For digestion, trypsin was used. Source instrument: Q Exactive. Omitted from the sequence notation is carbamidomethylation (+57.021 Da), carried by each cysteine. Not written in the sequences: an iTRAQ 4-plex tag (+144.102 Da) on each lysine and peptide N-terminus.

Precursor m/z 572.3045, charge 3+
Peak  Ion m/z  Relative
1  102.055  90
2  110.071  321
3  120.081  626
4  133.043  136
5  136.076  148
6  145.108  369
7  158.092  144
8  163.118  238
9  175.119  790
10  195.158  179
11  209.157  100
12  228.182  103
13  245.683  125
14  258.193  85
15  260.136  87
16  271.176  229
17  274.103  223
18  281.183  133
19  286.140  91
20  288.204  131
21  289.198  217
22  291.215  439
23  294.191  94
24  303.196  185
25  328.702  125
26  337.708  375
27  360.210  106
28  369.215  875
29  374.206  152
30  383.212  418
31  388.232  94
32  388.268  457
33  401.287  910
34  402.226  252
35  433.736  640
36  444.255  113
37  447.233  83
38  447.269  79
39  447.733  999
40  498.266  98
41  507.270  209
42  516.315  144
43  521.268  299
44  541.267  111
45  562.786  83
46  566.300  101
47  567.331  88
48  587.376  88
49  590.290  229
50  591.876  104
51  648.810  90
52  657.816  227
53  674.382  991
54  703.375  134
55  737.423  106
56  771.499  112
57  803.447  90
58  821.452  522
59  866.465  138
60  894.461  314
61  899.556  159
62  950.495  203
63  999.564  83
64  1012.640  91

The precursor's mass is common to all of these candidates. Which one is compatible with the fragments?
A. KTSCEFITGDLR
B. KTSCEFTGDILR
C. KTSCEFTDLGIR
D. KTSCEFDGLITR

Answer B: KTSCEFTGDILR. b and y ions that find a matching peak: 11 for A, 14 for B, 11 for C and 10 for D.

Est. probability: 0.99
Annotated peaks: b5^2 447.73, y6 674.38, y3 401.29, y1 175.12, imm(F) 120.08, y7 821.45, b4^2 383.21, tag ion 145.11, b5 894.46, b6^2 521.27, y7-18^2 402.23, y2-17 271.18, b9^2 657.82, TGD internal 274.10, y8 950.50, b3^2 303.20, b4-18^2 374.21, y4 516.32, y1-17 158.09, a5 866.47, imm(C(cam)) 133.04, y2 288.20, p-18^3 566.30, b1^2 209.16, b3-18^2 294.19, GDI internal 286.14, imm(E) 102.06, y7-18 803.45, b9-18^2 648.81, b3-18 587.38, b7-18^2 562.79